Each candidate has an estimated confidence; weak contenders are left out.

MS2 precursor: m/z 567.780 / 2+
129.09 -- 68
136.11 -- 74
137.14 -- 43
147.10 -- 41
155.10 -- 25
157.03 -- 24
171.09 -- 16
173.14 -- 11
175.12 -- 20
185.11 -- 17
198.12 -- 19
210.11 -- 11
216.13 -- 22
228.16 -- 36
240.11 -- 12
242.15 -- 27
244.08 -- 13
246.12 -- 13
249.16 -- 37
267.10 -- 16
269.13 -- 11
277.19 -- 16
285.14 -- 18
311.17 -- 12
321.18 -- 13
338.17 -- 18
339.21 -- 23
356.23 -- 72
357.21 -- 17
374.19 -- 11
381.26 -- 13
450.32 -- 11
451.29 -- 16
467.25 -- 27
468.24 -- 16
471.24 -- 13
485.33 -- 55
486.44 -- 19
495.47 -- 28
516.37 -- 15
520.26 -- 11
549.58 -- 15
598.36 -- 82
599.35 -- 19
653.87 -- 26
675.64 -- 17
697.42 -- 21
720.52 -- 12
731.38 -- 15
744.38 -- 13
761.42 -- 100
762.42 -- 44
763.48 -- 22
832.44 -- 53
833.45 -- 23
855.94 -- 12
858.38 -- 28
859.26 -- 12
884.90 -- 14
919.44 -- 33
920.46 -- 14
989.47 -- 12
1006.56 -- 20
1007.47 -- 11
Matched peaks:
155.10	y1 +K[Label:13C(6)15N(2)]
242.15	y2 +S
356.23	y3 +N
485.33	y4 +E
598.36	y5 +L
761.42	y6 +Y
381.26	y6^2
832.44	y7 +A
919.44	y8 +S
1006.56	y9 +S
129.09	b2 +GA
216.13	b3 +S
374.19	b5 +SA
338.17	y3-H2O
339.21	y3-NH3
467.25	y4-H2O
744.38	y6-NH3
989.47	y9-NH3
198.12	b3-H2O
285.14	b4-H2O
136.11	immonium Y
357.21	y3 M+1
486.44	y4 M+1
599.35	y5 M+1
762.42	y6 M+1
833.45	y7 M+1
920.46	y8 M+1
1007.47	y9 M+1
Putative IDs:
1. GASSAYLENSK[Label:13C(6)15N(2)] | near certain
Explained intensity: 58%; Cleavages seen: 9 of 10; Protein: Ubiquitin-protein ligase E3A (UBE3A, Q05086); Position in protein: 91-101; Taxon: Homo sapiens; Neutral mass: 1133.545 Da; Stretches of unproven order: G1-A2

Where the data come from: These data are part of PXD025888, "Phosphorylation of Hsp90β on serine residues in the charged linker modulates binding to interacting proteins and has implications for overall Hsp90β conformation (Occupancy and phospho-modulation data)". The sample was obtained from Homo sapiens. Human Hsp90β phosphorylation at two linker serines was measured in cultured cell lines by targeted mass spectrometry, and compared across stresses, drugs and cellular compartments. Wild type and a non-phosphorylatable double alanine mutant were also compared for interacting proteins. MS used: Orbitrap Fusion. Fragments were measured at unit resolution, so match them within 0.5 m/z.